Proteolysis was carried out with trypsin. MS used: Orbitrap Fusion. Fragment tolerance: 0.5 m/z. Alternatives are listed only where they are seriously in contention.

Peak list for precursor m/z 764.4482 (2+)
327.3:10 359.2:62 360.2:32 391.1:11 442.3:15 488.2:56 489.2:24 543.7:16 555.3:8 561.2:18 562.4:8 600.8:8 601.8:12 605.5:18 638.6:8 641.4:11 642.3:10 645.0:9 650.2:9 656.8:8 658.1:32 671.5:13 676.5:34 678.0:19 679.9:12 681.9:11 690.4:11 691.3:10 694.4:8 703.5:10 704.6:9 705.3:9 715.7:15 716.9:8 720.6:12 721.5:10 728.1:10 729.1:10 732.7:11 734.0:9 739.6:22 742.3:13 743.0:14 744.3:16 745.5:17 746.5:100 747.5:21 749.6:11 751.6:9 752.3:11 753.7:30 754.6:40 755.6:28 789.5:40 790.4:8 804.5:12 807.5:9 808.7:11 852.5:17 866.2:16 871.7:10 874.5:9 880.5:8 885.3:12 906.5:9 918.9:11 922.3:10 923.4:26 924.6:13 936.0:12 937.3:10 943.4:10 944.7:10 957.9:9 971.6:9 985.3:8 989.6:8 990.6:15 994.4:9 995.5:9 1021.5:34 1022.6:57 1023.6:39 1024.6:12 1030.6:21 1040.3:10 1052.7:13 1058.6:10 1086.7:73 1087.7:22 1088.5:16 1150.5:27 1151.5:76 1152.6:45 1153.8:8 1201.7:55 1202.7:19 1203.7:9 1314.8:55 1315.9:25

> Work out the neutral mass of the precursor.
Taking the proton mass 1.00728 off the m/z and then multiplying by 2 gives 1526.882 Da.

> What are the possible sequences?
1. NVIDPSIIAGFIIR (0.99)

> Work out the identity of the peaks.
* 327.3 = b3
* 442.3 = b4
* 605.5 = y5
* 658.1 = y12++
* 676.5 = y6
* 789.5 = y7
* 790.4 = y7 isotope
* 852.5 = b8
* 906.5 = b9-NH3
* 971.6 = y9-H2O
* 989.6 = y9
* 1086.7 = y10
* 1087.7 = y10 isotope
* 1201.7 = y11
* 1202.7 = y11 isotope
* 1314.8 = y12
* 1315.9 = y12 isotope

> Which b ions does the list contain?
b3, b4 and b8.

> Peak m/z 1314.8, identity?
You are looking at y12 at m/z 1314.8, which corresponds to the last 12 residues (IDPSIIAGFIIR), charge 1+.

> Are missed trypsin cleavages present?
None were missed.